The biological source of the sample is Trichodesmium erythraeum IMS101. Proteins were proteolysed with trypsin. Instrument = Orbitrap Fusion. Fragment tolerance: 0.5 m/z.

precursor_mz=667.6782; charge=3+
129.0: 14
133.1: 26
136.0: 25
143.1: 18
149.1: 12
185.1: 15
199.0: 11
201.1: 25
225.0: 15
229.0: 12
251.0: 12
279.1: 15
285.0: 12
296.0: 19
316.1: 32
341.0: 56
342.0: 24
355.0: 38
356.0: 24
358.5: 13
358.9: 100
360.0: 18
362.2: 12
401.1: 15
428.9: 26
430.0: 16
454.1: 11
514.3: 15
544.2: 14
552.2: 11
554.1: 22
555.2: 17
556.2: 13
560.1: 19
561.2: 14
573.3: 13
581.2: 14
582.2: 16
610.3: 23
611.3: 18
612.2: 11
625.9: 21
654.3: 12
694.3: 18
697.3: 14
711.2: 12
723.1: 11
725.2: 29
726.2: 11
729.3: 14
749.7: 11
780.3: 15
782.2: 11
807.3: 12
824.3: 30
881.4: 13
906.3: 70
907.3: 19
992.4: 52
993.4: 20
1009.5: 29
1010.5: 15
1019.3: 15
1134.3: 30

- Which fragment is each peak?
  133.1 is y1 +N, 296.0 is y2 +Y, 780.3 is y7, 992.4 is y9 +PD, 725.2 is b7, 824.3 is b8 +V, 881.4 is b9 +G, 1009.5 is b10 +Q, 279.1 is y2-NH3, 807.3 is b8-NH3, 143.1 is a2, 697.3 is a7, 554.1 is b5 or b11^2, 136.0 is immonium Y, 726.2 is b7+i, 993.4 is y9+i, 1010.5 is b10+i

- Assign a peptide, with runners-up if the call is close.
  1) GIVFHGNVGQPDKLGVSYN (prob. 99%)

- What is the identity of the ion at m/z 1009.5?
  Peak at m/z 1009.5, assigned b10: the first 10 residues (GIVFHGNVGQ), charge 1+.

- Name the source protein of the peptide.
  Glucose-6-phosphate isomerase (pgi, Q10XI2), residues 510 to 528.